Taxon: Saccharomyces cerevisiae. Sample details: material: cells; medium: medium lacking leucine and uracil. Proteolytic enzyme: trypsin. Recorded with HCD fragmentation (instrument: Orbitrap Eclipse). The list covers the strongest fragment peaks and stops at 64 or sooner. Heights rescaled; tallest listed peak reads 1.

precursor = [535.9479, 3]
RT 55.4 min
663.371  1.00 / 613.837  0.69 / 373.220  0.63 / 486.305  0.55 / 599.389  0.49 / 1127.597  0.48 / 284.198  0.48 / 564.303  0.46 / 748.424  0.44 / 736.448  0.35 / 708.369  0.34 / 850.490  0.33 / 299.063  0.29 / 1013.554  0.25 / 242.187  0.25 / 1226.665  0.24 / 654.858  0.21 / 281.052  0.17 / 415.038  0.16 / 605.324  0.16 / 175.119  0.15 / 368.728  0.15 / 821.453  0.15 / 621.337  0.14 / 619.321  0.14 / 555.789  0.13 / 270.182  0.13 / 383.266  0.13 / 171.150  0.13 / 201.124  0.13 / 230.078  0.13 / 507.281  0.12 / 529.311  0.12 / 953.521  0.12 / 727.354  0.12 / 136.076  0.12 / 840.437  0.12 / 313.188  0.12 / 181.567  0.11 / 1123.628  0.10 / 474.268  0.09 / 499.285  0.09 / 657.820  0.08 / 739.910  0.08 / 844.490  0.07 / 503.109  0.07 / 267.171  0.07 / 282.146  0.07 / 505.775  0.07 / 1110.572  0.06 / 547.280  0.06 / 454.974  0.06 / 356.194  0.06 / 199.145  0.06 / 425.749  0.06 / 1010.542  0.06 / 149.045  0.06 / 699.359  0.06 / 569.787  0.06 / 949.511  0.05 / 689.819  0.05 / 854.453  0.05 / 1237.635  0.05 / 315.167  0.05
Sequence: DNIQSVQISFK[Acetyl]ER
Match confidence: probable
Modifications: acetylation on K11; Theoretical neutral mass: 1604.8158 Da; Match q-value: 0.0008; Source protein: Glucose-6-phosphate 1-dehydrogenase (ZWF1, P11412); Position in protein: 214-226; Protein's organism: Saccharomyces cerevisiae; Observed mass: 1604.822 Da; Stretches of unproven order: D1-N2, I3-V6, K11-E12
Peak labels: y1 (175.119) | b2 (230.078) | a3 (315.167) | y3 (474.268) | y4 (621.337) | y5 (708.369) | y6 (821.453) | y7 (949.511)